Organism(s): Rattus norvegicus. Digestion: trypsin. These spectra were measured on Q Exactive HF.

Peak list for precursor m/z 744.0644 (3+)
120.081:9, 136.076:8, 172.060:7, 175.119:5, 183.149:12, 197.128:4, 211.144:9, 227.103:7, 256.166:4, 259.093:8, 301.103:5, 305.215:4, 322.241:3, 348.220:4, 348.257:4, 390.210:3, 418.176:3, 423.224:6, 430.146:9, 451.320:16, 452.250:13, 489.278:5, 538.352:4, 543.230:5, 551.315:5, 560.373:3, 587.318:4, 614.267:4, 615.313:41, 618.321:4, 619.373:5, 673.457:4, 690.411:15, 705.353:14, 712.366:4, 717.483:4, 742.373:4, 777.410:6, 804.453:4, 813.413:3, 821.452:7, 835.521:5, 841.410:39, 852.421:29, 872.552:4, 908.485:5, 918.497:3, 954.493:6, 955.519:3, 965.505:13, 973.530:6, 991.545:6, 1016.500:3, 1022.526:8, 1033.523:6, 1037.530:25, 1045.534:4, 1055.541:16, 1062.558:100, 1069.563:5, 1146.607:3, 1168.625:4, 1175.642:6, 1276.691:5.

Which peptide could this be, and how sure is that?
[TMTpro]-M[Oxidation]YPELTLPLFSEVSQR, probability 99%

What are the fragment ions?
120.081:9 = imm(F), 136.076:8 = imm(Y), 172.060:7 = n/a, 175.119:5 = y1, 183.149:12 = internal-LP-CO, 197.128:4 = n/a, 211.144:9 = internal-LP, 227.103:7 = internal-PE, 256.166:4 = n/a, 259.093:8 = n/a, 301.103:5 = n/a, 305.215:4 = tag ion, 322.241:3 = n/a, 348.220:4 = n/a, 348.257:4 = n/a, 390.210:3 = y3, 418.176:3 = n/a, 423.224:6 = n/a, 430.146:9 = n/a, 451.320:16 = n/a, 452.250:13 = b1, 489.278:5 = y4, 538.352:4 = n/a, 543.230:5 = n/a, 551.315:5 = b2-CH4SO, 560.373:3 = n/a, 587.318:4 = a2, 614.267:4 = n/a, 615.313:41 = b2, 618.321:4 = y5, 619.373:5 = n/a, 673.457:4 = n/a, 690.411:15 = n/a, 705.353:14 = y6, 712.366:4 = b3, 717.483:4 = n/a, 742.373:4 = n/a, 777.410:6 = b4-CH4SO, 804.453:4 = n/a, 813.413:3 = a4, 821.452:7 = n/a, 835.521:5 = n/a, 841.410:39 = b4, 852.421:29 = y7, 872.552:4 = n/a, 908.485:5 = n/a, 918.497:3 = n/a, 954.493:6 = b5, 955.519:3 = n/a, 965.505:13 = y8, 973.530:6 = n/a, 991.545:6 = b6-CH4SO, 1016.500:3 = n/a, 1022.526:8 = n/a, 1033.523:6 = n/a, 1037.530:25 = b6-H2O, 1045.534:4 = y9-NH3, 1055.541:16 = b6, 1062.558:100 = y9, 1069.563:5 = n/a, 1146.607:3 = n/a, 1168.625:4 = b7, 1175.642:6 = y10, 1276.691:5 = y11.